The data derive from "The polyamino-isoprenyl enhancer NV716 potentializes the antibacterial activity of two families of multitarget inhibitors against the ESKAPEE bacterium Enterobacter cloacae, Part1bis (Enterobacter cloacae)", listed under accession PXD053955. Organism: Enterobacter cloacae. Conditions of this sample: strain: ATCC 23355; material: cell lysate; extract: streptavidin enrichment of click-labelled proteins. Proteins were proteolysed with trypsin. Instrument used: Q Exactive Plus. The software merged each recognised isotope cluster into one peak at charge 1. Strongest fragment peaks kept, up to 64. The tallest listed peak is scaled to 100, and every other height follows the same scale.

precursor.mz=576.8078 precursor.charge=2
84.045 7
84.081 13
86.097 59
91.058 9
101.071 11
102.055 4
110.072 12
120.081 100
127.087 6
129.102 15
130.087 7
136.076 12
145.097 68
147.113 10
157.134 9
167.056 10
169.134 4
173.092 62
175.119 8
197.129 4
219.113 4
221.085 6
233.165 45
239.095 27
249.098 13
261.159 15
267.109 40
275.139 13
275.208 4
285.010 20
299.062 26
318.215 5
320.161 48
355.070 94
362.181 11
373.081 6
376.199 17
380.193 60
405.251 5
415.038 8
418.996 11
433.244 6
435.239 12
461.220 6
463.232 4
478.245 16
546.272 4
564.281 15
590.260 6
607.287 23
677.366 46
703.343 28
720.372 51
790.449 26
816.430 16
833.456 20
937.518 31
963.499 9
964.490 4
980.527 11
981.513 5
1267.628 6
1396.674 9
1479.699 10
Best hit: TAFILEC[Carbamidomethyl]K[Carbamyl]K
Confidence: 0.90
Mods: carbamidomethylation on C7 and carbamylation on K8 | Chemical formula: C51H85N13O15S | Precursor mass error: +0.1 ppm | Cleavages seen: 7 of 8 | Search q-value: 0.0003
Labelled peaks:
| m/z | ion |
|---|---|
| 84.05 | immonium E-H2O |
| 84.08 | immonium K-NH3 |
| 86.10 | immonium L/I |
| 102.06 | immonium E |
| 120.08 | immonium F |
| 129.10 | y1-H2O |
| 130.09 | y1-NH3 |
| 145.10 | a2 |
| 147.11 | y1 |
| 173.09 | b2 |
| 219.11 | internal-AF |
| 233.17 | internal-FI-CO |
| 261.16 | internal-FI |
| 318.22 | y2 |
| 320.16 | b3 |
| 405.25 | a4 |
| 433.24 | b4 |
| 461.22 | y3-NH3 |
| 478.25 | y3 |
| 590.26 | y4-NH3 |
| 607.29 | y4 |
| 703.34 | y5-NH3 |
| 720.37 | y5 |
| 816.43 | y6-NH3 |
| 833.46 | y6 |
| 963.50 | y7-NH3 |
| 980.53 | y7 |